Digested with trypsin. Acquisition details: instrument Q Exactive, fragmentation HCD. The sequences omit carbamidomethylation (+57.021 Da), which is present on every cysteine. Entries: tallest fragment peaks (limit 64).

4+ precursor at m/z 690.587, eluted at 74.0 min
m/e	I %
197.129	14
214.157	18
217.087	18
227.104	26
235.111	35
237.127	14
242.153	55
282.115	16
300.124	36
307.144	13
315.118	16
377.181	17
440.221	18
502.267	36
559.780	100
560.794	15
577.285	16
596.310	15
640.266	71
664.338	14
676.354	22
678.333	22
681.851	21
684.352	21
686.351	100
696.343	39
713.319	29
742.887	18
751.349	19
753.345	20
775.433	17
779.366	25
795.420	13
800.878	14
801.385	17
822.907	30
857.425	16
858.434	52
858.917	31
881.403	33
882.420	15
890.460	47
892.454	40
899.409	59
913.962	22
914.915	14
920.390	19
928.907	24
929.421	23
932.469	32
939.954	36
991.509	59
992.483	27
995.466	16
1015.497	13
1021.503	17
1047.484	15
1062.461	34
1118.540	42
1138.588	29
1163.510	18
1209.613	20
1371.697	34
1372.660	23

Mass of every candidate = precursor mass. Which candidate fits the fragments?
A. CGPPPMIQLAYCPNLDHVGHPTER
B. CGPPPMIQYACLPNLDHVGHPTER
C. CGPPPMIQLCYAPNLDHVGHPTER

B. Match counts for b and y ions: 12 for A, 15 for B and 12 for C.

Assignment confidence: 0.99
Matched peaks: 686.351 y(12)++, 640.266 b(6), 858.434 y(15)++, 696.343 y(6), 939.954 y(16)++, 502.267 y(4), 1371.697 y(12), 881.403 b(8), 932.469 y(8), 822.907 y(14)++, 678.333 y(6)-H2O, 753.345 b(7), 440.221 PNLD internal, 742.887 y(13)++, 315.118 b(3), 995.466 y(17)-NH3++, 1047.484 y(9), 795.420 y(7)